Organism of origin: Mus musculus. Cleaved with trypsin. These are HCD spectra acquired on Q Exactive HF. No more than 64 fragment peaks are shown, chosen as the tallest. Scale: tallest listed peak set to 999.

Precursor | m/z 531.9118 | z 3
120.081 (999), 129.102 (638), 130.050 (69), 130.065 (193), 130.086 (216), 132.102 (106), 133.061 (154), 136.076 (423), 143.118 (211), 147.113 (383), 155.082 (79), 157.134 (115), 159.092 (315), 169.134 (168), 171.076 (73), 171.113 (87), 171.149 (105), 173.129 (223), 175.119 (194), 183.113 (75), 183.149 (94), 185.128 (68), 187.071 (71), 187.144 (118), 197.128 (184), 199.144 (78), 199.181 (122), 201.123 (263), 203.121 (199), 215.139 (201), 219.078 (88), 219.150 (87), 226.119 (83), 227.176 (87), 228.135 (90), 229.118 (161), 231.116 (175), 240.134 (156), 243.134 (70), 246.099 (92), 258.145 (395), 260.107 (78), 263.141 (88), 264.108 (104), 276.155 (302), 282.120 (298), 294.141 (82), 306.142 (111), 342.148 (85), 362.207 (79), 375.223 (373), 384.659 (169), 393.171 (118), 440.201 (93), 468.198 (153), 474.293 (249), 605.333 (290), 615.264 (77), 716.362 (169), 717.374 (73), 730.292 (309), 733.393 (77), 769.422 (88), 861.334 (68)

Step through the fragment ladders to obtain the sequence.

The precursor at m/z 531.9118, charge 3+, has a neutral mass of 1592.714 Da.

y ladder from the C-terminus, baseline water + proton = 19.018:
y1 147.113: +128.095 = K
y2 276.155: +129.042 = E
y3 375.223: +99.068 = V
y4 474.293: +99.070 = V
y5 605.333: +131.040 = M
y6 733.393: +128.060 = Q
From the final y ion to the full peptide (MH+): 860.33 = a gap, left open

b ladder from the N-terminus, baseline proton = 1.007:
b? 282.120: +281.113 = a gap, left open
b? 468.198: +186.078 = W
b? 615.264: +147.066 = F
b? 730.292: +115.028 = D
b? 861.334: +131.042 = M

Combined: [281.113]WFDMQMVVEK. These steps give only the mass of each gap.

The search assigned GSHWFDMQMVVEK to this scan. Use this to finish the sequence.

281.113 = GSH (calculated 281.112)
Total: 1592.712 Da calculated, 1592.714 Da from the precursor.

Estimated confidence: 0.99
Fragment assignments: {"120.081": "immonium F", "129.102": "y1-H2O+", "130.086": "y1-NH3+", "147.113": "y1+", "159.092": "immonium W", "171.149": "int VV-CO", "199.144": "int VV", "201.123": "int VE-CO", "203.121": "int MV-CO", "229.118": "int VE", "231.116": "int MV", "258.145": "y2-H2O+", "260.107": "int MQ", "264.108": "b3-H2O+", "276.155": "y2+", "282.120": "b3+", "375.223": "y3+", "440.201": "a4+", "468.198": "b4+", "474.293": "y4+", "605.333": "y5+", "615.264": "b5+", "716.362": "y6-NH3+", "730.292": "b6+", "733.393": "y6+", "861.334": "b7+"}